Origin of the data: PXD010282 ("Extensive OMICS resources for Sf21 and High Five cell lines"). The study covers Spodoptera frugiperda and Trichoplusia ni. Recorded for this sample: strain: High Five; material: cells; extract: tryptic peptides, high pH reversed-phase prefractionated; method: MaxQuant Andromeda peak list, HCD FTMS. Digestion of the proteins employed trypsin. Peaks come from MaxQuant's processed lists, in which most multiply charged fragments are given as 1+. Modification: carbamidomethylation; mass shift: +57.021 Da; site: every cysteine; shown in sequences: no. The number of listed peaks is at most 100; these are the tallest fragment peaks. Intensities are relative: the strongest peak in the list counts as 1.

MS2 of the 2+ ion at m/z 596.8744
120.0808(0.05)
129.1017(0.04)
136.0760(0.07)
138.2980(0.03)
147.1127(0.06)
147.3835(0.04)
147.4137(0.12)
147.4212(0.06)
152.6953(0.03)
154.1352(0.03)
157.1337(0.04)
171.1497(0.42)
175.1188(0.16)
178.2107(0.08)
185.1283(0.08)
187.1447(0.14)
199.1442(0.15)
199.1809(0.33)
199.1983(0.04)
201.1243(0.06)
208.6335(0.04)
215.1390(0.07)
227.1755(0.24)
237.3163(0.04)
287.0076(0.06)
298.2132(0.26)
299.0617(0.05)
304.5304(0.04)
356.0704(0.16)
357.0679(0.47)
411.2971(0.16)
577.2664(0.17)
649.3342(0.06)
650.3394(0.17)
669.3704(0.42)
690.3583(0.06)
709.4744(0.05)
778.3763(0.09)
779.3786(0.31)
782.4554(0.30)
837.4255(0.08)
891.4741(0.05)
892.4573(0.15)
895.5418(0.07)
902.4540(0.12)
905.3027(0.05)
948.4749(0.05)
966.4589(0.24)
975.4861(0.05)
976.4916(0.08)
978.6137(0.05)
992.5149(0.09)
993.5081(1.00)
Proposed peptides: {"ALLLLAPGPTAR": 0.90}
Theoretical neutral mass: 1191.7339 Da | Precursor mass error: +0.3 ppm | Matched intensity: 20% | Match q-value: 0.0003
Annotation:
669.37  y7
782.46  y8
298.21  b3
411.30  b4
175.12  y1
185.13  b2
895.54  y9
157.13  a2